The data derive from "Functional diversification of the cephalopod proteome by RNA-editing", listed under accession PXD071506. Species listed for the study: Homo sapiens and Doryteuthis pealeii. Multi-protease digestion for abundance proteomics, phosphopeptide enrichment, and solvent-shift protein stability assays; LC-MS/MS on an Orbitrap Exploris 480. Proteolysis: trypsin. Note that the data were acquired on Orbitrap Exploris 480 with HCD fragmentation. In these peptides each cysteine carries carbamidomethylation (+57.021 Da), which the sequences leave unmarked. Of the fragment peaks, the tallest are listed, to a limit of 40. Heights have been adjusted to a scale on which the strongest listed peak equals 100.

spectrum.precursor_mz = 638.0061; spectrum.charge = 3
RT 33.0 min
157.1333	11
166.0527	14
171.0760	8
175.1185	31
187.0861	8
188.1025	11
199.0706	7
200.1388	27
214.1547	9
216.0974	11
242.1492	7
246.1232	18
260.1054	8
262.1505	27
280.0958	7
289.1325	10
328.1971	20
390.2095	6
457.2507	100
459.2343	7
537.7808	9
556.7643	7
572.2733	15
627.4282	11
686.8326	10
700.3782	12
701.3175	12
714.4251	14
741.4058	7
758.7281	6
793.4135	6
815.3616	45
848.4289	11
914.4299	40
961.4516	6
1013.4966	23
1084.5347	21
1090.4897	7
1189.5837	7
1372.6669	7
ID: AKQIVCKAVVNEDPNAR (prob. 0.99)
Modifications: only the fixed ones
Chemical formula: C80H138N26O26S
Calculated mass: 1910.9996 Da
Share of listed intensity explained: 67%
Source protein: Kinesin-like protein unc-104 (B6RJZ4)
Residues: 354-370
Order taken from the database: A1-K2, I4-V5, P14-A16
Peaks accounted for: y1 = 175.1185; y4 = 457.2507; y5 = 572.2733; y6 = 701.3175; y7 = 815.3616; y8 = 914.4299; y9 = 1013.4966; y10 = 1084.5347; y12 = 1372.6669; y12++ = 686.8326; b2 = 200.1388; b3 = 328.1971; b6 = 700.3782; y15-NH3++ = 848.4289; int. QI-CO = 214.1547; int. QI = 242.1492; int. VC = 260.1054; int. CK = 289.1325; int. VCKA = 459.2343